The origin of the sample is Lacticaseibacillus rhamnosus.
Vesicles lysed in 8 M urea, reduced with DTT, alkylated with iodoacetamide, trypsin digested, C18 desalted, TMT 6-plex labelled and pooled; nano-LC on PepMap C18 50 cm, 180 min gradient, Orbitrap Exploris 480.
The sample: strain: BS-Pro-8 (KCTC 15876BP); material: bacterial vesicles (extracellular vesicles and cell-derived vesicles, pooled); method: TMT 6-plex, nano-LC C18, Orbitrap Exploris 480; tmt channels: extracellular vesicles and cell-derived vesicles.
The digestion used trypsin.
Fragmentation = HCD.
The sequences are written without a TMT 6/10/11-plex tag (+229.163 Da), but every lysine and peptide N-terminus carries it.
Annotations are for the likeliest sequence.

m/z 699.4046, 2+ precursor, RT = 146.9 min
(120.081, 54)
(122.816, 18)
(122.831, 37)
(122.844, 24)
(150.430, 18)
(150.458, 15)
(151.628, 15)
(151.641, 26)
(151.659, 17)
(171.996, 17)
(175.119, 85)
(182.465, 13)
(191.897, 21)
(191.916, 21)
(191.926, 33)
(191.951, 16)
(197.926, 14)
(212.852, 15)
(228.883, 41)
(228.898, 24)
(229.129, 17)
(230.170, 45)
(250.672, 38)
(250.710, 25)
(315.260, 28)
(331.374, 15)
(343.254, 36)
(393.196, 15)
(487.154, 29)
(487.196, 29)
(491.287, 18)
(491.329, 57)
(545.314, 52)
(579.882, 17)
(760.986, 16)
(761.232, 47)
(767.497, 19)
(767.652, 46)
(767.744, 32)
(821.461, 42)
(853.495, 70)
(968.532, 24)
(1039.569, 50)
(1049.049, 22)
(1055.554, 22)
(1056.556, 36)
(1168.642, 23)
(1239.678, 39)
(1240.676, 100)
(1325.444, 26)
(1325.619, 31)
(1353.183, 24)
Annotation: y(1) at 175.12 | y(7) at 853.50 | y(9) at 1055.55 | b(1) at 343.25 | b(3) at 545.31 | b(5) at 821.46 | b(6) at 968.53 | b(7) at 1039.57 | y(2)-NH3 at 229.13 | a(1) at 315.26 | Imm-F at 120.08 | cleaved tag at 230.17
Putative IDs: {"LSDYLFALAR": "99%"}
Modifications: only the fixed ones
Formula: C63[13C]4H105N14[15N]O17
Precursor mass error: +2.1 ppm
Intensity explained: 32%
Bond coverage: 6 of 9
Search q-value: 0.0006
Observed mass: 1396.795 Da
Residues the ladder does not order: S2-D3, Y4-L5, L8-A9